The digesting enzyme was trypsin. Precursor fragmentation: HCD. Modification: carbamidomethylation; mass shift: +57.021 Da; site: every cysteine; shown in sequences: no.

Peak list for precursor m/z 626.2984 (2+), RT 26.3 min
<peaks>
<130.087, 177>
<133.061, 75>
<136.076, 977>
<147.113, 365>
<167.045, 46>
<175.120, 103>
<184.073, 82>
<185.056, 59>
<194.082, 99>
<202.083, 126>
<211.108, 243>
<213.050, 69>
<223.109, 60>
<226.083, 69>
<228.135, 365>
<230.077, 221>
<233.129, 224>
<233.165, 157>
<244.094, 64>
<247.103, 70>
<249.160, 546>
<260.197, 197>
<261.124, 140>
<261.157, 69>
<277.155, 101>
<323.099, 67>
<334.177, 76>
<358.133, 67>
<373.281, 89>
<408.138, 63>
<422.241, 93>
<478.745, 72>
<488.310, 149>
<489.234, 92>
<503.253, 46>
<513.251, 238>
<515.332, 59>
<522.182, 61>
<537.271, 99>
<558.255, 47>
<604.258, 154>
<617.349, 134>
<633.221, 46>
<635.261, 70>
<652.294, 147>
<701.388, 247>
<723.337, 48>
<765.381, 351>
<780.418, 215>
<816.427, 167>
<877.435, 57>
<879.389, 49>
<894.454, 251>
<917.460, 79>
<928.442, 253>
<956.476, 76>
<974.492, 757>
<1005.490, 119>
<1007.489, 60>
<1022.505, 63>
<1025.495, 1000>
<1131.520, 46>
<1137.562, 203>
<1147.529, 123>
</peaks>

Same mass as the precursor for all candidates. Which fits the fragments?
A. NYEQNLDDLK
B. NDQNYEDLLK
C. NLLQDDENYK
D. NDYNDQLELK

B = NDQNYEDLLK. A count of matched b and y ions gives 4 for A, 11 for B, 3 for C and 5 for D.

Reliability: 99%
Ions assigned:
147.113: y1 +K
260.197: y2 +L
373.281: y3 +L
488.310: y4 +D
617.349: y5 +E
780.418: y6 +Y
894.454: y7 +N
1022.505: y8 +Q
1137.562: y9 +D
230.077: b2 +ND
358.133: b3 +Q
130.087: y1-17
877.435: y7-17
1005.490: y8-17
503.253: y8-17^2
213.050: b2-17
202.083: a2
408.138: YED internal
522.182: NYED internal
136.076: Imm-Y
Likely also present: VQPYLDDFQK, charge 2, m/z 626.82; its peaks: b2 228.135, y3 422.241, y5 652.294, y6 765.381, y7 928.442, y8 1025.495